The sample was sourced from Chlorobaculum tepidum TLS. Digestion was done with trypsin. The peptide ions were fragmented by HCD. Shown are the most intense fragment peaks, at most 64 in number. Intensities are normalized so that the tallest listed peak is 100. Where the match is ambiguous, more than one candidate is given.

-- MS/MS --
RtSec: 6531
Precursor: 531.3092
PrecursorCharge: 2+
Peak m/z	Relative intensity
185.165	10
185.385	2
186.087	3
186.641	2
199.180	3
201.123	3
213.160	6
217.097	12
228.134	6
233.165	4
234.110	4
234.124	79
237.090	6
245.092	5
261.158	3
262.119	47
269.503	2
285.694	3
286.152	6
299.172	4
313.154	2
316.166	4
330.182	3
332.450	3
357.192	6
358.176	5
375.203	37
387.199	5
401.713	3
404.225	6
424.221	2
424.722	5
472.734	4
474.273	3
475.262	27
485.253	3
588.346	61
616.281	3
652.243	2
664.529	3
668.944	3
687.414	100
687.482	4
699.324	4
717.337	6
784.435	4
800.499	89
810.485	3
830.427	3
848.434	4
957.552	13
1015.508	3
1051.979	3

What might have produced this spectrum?
NFIVLATQR, 99%

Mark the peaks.
int IV-CO at 185.17; int IV at 213.16; int FI-CO at 233.17; a2 at 234.12; b2-NH3 at 245.09; int FI at 261.16; b2 at 262.12; y2-NH3 at 286.15; b3-H2O at 357.19; b3-NH3 at 358.18; b3 at 375.20; y3-NH3 at 387.20; y3 at 404.23; b4 at 474.27; y4 at 475.26; y5 at 588.35; y6 at 687.41; y7 at 800.50

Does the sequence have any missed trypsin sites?
No site was missed.